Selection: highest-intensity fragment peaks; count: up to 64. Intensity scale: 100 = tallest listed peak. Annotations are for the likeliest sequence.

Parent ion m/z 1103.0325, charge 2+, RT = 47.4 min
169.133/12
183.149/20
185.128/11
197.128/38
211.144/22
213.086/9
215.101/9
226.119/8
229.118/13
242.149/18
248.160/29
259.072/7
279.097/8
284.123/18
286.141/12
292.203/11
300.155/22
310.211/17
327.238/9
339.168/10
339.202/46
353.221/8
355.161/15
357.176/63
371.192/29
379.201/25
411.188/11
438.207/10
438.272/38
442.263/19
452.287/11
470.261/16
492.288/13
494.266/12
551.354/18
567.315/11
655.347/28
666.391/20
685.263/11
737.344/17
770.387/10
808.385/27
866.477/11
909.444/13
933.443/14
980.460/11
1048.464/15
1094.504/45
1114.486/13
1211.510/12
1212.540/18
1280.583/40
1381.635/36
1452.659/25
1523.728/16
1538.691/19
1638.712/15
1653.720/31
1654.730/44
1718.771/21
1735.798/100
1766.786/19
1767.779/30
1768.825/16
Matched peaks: {"y4": 494.266, "y6": 737.344, "y7": 808.385, "y8": 909.444, "y9": 980.460, "y10": 1094.504, "y11": 1280.583, "y12": 1381.635, "y13": 1452.659, "y14": 1523.728, "y15": 1638.712, "y16": 1735.798, "b3": 242.149, "b4": 357.176, "b5": 470.261, "b6": 567.315, "y16-NH3": 1718.771, "b4-H2O": 339.168, "a5": 442.263, "internal-PDA": 284.123, "internal-AVD": 286.141, "internal-PDAA": 355.161}
Candidate peptides:
#1 AAVDLPDAATWNATADQFEAK (confidence 99%)
PTMs: none
Monoisotopic mass: 2204.0386 Da
Matched intensity: 42%
Protein match: Hydroxylamine reductase (hcp, E6MEI8)
Residues: 107-127
Organism: Pseudoramibacter alactolyticus
Precursor neutral mass: 2204.050 Da

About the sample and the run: Species in the dataset: Anaerostipes caccae and Pseudoramibacter alactolyticus. Recorded for this sample: material: cells; time: mid-exponential phase. Enzyme used for proteolysis: trypsin. The measurements used Q Exactive as the mass spectrometer and HCD for fragmentation.